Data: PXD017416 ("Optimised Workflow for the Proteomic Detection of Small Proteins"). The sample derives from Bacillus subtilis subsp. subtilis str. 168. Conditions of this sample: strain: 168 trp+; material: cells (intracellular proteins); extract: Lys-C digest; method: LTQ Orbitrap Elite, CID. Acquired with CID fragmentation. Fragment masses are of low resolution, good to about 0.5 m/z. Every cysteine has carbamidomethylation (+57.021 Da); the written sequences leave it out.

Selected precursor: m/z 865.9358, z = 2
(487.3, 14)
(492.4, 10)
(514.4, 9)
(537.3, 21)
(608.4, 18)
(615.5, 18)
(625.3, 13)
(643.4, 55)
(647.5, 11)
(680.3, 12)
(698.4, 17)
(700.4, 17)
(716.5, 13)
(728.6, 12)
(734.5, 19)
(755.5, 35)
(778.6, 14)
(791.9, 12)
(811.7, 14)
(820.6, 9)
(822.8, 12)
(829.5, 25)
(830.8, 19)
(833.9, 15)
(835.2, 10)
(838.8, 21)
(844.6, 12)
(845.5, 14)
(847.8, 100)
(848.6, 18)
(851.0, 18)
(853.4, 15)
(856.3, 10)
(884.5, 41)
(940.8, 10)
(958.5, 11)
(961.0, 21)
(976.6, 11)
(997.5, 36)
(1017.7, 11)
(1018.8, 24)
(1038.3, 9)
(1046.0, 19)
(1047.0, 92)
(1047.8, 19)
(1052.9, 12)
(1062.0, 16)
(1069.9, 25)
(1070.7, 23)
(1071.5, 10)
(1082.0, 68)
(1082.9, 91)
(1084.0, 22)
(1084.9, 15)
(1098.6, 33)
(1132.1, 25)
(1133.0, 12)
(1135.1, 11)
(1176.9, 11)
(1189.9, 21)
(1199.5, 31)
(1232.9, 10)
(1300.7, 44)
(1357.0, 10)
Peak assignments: 514.4 is b5-H2O, 537.3 is y4, 608.4 is y5, 615.5 is b6-H2O, 716.5 is b7-H2O, 734.5 is b7, 755.5 is y6, 829.5 is b8-H2O, 884.5 is y7, 958.5 is b9-H2O, 976.6 is b9, 997.5 is y8, 1098.6 is y9, 1199.5 is y10, 1300.7 is y11
Assignment: LGFITTTLEFAM(ox)QDK [high]
Modified residues: oxidation on M12; Monoisotopic mass: 1729.8597 Da; Precursor error: -1.5 ppm; Observed mass: 1729.857 Da